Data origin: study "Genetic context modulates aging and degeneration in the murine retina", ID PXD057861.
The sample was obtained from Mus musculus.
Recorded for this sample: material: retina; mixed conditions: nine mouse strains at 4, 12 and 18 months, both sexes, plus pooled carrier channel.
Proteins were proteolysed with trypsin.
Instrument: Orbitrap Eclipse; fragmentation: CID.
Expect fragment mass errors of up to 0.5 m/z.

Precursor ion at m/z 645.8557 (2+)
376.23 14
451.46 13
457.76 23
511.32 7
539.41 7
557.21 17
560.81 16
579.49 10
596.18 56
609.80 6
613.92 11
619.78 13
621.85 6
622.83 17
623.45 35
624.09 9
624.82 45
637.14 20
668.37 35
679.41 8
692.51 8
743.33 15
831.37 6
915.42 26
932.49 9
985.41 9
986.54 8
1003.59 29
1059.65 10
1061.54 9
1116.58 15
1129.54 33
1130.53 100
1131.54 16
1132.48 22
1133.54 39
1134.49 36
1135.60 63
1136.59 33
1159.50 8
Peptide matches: {"[+304.2071]-AYEYTAIR": 0.99}
Modified residues: a TMTpro tag on the N-terminus
Precursor mass error: +2.2 ppm
Bonds covered: 7 of 7
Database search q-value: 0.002
Source protein: Potassium voltage-gated channel subfamily V member 2 (Kcnv2, Q8CFS6)
Stretches of unproven order: none
Peak labels:
- 623.45: y5+
- 668.37: b3+
- 1003.59: b6+
- 915.42: y7+
- 637.14: precursor-H2O++
- 1116.58: b7+
- 376.23: b1+
- 985.41: b6-H2O+
- 932.49: b5+
- 539.41: b2+
- 511.32: a2+
- 831.37: b4+